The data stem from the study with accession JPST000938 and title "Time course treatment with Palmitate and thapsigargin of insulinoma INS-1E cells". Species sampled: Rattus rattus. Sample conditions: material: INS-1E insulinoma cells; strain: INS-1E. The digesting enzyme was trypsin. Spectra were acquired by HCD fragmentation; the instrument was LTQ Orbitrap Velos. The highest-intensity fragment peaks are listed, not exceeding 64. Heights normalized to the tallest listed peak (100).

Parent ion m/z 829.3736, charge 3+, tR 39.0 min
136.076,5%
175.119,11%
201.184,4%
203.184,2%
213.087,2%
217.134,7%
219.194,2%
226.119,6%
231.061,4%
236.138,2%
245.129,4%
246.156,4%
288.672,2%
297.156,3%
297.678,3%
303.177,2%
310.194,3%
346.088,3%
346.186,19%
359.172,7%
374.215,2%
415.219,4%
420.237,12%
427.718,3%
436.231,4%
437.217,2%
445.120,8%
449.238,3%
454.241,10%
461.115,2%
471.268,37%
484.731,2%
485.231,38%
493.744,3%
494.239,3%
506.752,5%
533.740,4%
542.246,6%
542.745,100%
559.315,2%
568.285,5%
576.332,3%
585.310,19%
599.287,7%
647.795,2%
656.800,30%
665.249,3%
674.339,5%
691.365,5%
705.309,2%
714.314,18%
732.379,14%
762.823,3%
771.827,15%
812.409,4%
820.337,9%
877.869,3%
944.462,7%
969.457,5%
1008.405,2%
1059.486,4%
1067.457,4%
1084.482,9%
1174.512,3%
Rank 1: [iTRAQ8plex]-DRDYDDIDDDDPFNPQAR (very high, 99%)
Mods: an iTRAQ 8-plex tag on the N-terminus | Formula: C97[13C]7H152N29[15N]O41 | Theoretical neutral mass: 2485.0936 Da | Error: +2.1 ppm | Intensity explained: 89% | Observed mass: 2485.099 Da
Fragment ions:
* 136.076 = immonium Y
* 175.119 = y1+
* 213.087 = internal DP
* 217.134 = internal PF-CO
* 226.119 = internal PQ
* 231.061 = internal DD
* 236.138 = y4++
* 245.129 = internal PF
* 246.156 = y2+
* 288.672 = b2++
* 297.156 = internal PQA
* 346.088 = internal DDD
* 346.186 = b3++
* 359.172 = internal PFN
* 374.215 = y3+
* 415.219 = y7++
* 420.237 = b1+
* 427.718 = b4++
* 454.241 = y4-NH3+
* 461.115 = internal DDDD
* 471.268 = y4+
* 485.231 = b5++
* 533.740 = b6-H2O++
* 542.745 = b6++
* 559.315 = b2-NH3+
* 568.285 = y5-NH3+
* 585.310 = y5+
* 599.287 = b7++
* 647.795 = b8-H2O++
* 656.800 = b8++
* 674.339 = b3-NH3+
* 691.365 = b3+
* 705.309 = b9-H2O++
* 714.314 = b9++
* 732.379 = y6+
* 762.823 = b10-H2O++
* 771.827 = b10++
* 812.409 = y7-NH3+
* 820.337 = b11-H2O++
* 877.869 = b12++
* 944.462 = y8+
* 969.457 = b5+
* 1059.486 = y9+
* 1067.457 = b6-NH3+
* 1084.482 = b6+
* 1174.512 = y10+